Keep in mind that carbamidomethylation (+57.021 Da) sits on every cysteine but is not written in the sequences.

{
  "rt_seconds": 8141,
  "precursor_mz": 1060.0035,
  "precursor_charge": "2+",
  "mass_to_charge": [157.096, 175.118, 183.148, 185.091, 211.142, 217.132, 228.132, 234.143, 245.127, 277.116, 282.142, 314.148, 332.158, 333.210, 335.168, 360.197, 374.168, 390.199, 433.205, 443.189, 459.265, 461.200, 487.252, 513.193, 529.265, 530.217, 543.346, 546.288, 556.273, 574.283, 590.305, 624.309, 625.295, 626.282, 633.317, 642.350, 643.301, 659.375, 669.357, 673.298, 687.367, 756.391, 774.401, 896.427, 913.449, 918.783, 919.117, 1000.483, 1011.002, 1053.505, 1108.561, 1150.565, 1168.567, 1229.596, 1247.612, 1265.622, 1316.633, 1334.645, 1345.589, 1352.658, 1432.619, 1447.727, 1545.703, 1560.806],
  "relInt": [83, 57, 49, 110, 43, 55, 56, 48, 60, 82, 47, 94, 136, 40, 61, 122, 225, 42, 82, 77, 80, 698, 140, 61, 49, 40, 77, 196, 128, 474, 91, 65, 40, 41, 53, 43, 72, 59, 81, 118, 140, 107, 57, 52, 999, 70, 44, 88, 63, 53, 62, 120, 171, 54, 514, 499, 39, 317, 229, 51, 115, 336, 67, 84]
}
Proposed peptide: SPFEIISPPAS(+79.97)PPEMVGQR [firm]
PTMs: phosphorylation on S11
Calculated mass: 2117.9857 Da
Share of listed intensity explained: 79%
Stretches of unproven order: S1-P2, P8-S11, P12-E14, G17-Q18
Fragment ions:
913.449 → y8+
461.200 → b4+
1247.612 → y12-H3PO4+
574.283 → b5+
1447.727 → y14-H3PO4+
1334.645 → y13-H3PO4+
1345.589 → y12+
374.168 → int. PFE
546.288 → a5+
487.252 → int. PFEI
687.367 → b6+
332.158 → b3+
556.273 → b5-H2O+
360.197 → y3+
1150.565 → y11-H3PO4+
673.298 → y12++
1432.619 → y13+
185.091 → b2+
756.391 → b7-H2O+
314.148 → b3-H2O+
590.305 → y5+
1560.806 → y15-H3PO4+
157.096 → a2+
433.205 → a4+
277.116 → int. FE
669.357 → b6-H2O+
459.265 → y4+
443.189 → b4-H2O+
1545.703 → y14+
624.309 → y12-H3PO4++
1011.002 → precursor-H3PO4++
1108.561 → b11-H3PO4+
245.127 → int. PF
659.375 → a6+
774.401 → b7+
175.118 → y1+
217.132 → int. PF-CO
1053.505 → y10-H3PO4+
896.427 → y8-NH3+
282.142 → int. SPP
390.199 → int. FEI

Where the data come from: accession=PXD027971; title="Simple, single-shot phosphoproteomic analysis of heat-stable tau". Species listed for the study: Macaca mulatta and Rattus norvegicus. The digesting enzyme was trypsin. Spectrometer: Q Exactive.